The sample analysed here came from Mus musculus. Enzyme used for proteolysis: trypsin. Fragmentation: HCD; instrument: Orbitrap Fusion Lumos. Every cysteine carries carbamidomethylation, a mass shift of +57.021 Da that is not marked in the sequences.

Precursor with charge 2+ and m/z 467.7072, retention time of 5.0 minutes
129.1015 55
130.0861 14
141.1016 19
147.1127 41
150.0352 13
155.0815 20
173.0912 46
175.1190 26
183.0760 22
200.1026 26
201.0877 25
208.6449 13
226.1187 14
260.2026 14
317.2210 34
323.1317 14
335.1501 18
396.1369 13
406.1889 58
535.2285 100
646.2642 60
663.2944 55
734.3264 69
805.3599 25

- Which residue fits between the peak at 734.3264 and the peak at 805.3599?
  For a gap of 71.0335, the match is alanine (A), with residue mass 71.0371.

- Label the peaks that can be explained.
  y1 175.1190; y2 335.1501; y3 406.1889; y4 535.2285; y5 663.2944; y6 734.3264; y7 805.3599; b2 201.0877; y5-17 646.2642; b2-18 183.0760; a2 173.0912; int AQ 200.1026

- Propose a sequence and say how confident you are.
  EAAQEACR
Conf.: 99%